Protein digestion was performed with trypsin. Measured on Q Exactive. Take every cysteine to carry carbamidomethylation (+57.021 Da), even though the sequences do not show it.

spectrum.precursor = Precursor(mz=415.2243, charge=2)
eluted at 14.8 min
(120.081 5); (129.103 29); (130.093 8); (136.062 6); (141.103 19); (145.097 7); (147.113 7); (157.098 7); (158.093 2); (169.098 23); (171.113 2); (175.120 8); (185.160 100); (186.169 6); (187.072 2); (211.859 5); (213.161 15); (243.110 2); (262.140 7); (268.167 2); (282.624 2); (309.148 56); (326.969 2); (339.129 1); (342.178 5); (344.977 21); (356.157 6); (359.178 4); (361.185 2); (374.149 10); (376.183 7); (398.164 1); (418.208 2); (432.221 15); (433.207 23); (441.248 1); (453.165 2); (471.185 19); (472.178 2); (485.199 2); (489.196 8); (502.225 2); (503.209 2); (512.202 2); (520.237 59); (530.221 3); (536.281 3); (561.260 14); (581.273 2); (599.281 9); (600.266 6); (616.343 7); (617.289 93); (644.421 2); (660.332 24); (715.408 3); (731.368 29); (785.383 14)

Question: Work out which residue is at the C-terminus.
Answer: Lysine, K.

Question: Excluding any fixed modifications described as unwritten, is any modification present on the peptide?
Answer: Negative.

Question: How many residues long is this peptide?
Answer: The peptide is 8 residues long.

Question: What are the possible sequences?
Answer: VIPSGNDK
Estimated confidence: near certain, 99%

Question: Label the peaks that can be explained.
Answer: 129.103 [y1-H2O]; 147.113 [y1]; 213.161 [b2]; 262.140 [y2]; 309.148 [y6 2+]; 356.157 [internal PSGN]; 376.183 [y3]; 433.207 [y4]; 471.185 [internal PSGND]; 502.225 [y5-H2O]; 503.209 [y5-NH3]; 520.237 [y5]; 599.281 [y6-H2O]; 600.266 [y6-NH3]; 617.289 [y6]

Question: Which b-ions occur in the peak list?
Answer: b2.

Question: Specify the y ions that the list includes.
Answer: y1, y2, y3, y4, y5 and y6.

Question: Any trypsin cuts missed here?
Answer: The peptide contains none.